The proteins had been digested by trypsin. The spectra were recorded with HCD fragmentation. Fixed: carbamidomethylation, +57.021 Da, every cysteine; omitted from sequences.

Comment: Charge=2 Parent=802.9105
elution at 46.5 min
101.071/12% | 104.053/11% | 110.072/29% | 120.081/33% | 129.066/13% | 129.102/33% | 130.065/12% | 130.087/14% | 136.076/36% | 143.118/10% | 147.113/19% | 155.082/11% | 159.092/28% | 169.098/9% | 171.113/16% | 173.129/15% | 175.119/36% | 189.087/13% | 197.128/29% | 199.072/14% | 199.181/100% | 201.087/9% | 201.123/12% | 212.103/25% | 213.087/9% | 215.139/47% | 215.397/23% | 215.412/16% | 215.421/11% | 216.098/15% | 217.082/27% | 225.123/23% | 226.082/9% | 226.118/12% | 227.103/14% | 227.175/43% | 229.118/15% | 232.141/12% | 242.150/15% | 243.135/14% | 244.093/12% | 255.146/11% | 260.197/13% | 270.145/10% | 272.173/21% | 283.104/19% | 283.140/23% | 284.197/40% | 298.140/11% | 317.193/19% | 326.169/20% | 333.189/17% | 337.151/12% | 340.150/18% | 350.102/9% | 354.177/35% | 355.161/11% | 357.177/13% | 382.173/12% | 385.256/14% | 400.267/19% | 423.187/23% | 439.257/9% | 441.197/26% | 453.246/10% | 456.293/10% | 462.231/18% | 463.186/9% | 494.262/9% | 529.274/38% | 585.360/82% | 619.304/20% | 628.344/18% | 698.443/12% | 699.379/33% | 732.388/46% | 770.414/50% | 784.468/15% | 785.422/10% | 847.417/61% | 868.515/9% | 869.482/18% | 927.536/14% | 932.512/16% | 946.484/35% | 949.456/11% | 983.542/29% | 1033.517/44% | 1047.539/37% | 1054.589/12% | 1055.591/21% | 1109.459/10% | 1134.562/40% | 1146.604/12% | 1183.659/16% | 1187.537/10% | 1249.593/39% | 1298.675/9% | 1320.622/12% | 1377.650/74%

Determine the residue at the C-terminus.
It is lysine (K).

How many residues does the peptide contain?
It contains 14 residues.

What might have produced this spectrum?
1) ELDTVDSM[Oxidation]IPEVIK, 99%

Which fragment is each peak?
imm M 104.053; y1-H2O 129.102; y1-NH3 130.087; y1 147.113; a2 215.139; b2-H2O 225.123; b2 243.135; y2 260.197; b3-H2O 340.150; b4-H2O 441.197; y5 585.360; y6 698.443; y8-CH4SO 868.515; y8 932.512; y9-CH4SO 983.542; y9 1047.539; y10 1146.604; y11-CH4SO 1183.659

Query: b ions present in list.
b2.